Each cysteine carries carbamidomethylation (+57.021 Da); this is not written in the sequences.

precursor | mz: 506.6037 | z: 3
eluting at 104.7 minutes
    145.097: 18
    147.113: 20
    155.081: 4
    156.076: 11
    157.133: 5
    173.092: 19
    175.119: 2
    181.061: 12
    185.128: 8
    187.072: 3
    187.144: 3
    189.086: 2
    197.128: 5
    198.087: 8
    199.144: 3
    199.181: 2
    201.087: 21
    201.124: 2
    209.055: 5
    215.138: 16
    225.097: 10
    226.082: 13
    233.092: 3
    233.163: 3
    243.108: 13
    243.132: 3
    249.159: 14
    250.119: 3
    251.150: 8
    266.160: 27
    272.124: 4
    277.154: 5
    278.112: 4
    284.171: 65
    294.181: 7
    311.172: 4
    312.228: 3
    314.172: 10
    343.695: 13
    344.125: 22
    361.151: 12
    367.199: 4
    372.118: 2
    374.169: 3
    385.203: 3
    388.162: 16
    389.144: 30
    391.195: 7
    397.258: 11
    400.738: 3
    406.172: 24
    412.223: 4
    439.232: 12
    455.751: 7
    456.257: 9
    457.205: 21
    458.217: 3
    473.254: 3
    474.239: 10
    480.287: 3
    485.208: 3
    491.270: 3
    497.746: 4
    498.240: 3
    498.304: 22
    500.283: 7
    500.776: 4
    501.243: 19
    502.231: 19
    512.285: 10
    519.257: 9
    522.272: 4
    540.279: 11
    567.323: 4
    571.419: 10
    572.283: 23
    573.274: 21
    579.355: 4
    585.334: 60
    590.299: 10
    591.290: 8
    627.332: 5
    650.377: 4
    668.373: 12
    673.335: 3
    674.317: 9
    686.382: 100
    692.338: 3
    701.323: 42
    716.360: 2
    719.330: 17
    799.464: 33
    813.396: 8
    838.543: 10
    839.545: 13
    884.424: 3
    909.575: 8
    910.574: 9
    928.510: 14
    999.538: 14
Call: QNYLAEITSTIHK
Chance of being right: 0.99
Monoisotopic mass: 1516.7886 Da | Precursor error: +0.5 ppm | Matched intensity: 72% | Cleavages seen: 11 of 12 | From protein: Fused isobutyryl-CoA mutase (icmF, Q6MLZ8) | Taxon: Bdellovibrio bacteriovorus | Measured neutral mass: 1516.789 Da | Order not fixed by the main ion series: Q1-N2
Peaks accounted for:
  147.113 y1
  157.133 internal LA-CO
  173.092 internal AE-CO
  185.128 internal LA
  187.144 internal IT-CO
  189.086 internal TS
  197.128 internal IT-H2O
  201.087 internal AE
  215.138 internal IT
  225.097 b2-H2O
  226.082 b2-NH3
  243.108 b2
  243.132 internal EI
  249.159 internal YL-CO
  250.119 internal NY-CO
  251.150 internal IH
  266.160 y2-H2O
  277.154 internal YL
  278.112 internal NY
  284.171 y2
  314.172 internal LAE
  343.695 y6++
  388.162 b3-H2O
  389.144 b3-NH3
  391.195 internal NYL
  397.258 y3
  406.172 b3
  439.232 internal STIH
  455.751 y8-H2O++
  480.287 y4-H2O
  491.270 y9-H2O++
  498.304 y4
  500.283 y9++
  501.243 b4-H2O
  502.231 b4-NH3
  519.257 b4
  567.323 y5-H2O
  572.283 b5-H2O
  573.274 b5-NH3
  585.334 y5
  590.299 b5
  668.373 y6-H2O
  686.382 y6
  701.323 b6-H2O
  719.330 b6
  799.464 y7
  928.510 y8
  999.538 y9

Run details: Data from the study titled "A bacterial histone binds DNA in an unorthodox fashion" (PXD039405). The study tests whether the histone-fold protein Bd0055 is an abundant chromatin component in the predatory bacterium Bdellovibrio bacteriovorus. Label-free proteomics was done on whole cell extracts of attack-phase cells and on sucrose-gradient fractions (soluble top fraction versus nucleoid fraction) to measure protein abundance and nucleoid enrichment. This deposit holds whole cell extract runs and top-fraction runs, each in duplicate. Recorded for this sample: organism: Bdellovibrio bacteriovorus; material: cells; extract: whole cell extract; method: Q Exactive, HCD, 120 min gradient. Enzyme: trypsin. The experiment used HCD for fragmentation.